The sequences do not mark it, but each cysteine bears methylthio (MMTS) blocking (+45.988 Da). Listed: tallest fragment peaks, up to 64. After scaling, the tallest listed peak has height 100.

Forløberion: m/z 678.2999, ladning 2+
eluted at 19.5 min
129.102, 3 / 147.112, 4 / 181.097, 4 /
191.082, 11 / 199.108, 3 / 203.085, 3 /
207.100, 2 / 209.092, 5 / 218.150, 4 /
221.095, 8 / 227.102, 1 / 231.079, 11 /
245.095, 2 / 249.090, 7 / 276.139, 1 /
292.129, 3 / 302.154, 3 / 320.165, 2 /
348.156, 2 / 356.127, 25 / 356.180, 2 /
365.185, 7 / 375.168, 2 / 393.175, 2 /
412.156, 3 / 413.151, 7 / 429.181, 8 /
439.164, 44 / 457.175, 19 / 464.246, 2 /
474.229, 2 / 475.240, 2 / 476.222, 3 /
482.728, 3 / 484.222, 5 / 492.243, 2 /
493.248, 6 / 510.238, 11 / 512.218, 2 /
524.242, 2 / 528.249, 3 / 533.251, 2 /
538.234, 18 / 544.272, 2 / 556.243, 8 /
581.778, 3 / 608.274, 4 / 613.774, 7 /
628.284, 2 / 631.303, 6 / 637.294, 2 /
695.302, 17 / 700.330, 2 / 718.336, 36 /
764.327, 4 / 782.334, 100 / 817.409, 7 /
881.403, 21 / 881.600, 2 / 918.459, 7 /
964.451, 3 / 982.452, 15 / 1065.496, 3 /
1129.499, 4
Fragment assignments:
m/z 147.112: y1
m/z 218.150: y2
m/z 365.185: y3
m/z 493.248: y4
m/z 608.274: y5
m/z 695.302: y6
m/z 348.156: y6^2+
m/z 782.334: y7
m/z 881.403: y8
m/z 982.452: y9
m/z 1129.499: y10
m/z 613.774: y11^2+
m/z 227.102: b2
m/z 129.102: y1-H2O
m/z 476.222: y4-NH3
m/z 544.272: y5-CH4SO
m/z 631.303: y6-CH4SO
m/z 718.336: y7-CH4SO
m/z 764.327: y7-H2O
m/z 817.409: y8-CH4SO
m/z 918.459: y9-CH4SO
m/z 964.451: y9-H2O
m/z 482.728: y9-H2O^2+
m/z 1065.496: y10-CH4SO
m/z 581.778: y11-CH4SO^2+
m/z 209.092: b2-H2O
m/z 356.127: b3-H2O
m/z 457.175: b4-H2O
m/z 556.243: b5-H2O
m/z 199.108: a2
m/z 221.095: int M(ox)T-CO
m/z 231.079: int M(ox)T-H2O
m/z 245.095: int PM(ox)
m/z 249.090: int M(ox)T
Proposed sequence: EPM(ox)TVSSDQM(ox)AK, probability 0.99
Modified residues: oxidation on M3 and oxidation on M10 | Elemental formula: C53H90N14O23S2 | Intensity explained: 70% | Bonds covered: 11 of 11 | Species: Rattus norvegicus

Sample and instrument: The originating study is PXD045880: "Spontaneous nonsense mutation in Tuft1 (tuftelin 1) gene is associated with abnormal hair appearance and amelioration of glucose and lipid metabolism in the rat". Source organism: Rattus norvegicus. The sample: strain: BXH6 recombinant inbred; material: liver; genotype: wild type. Digest: trypsin. Instrument and fragmentation method: Orbitrap Exploris 480, HCD.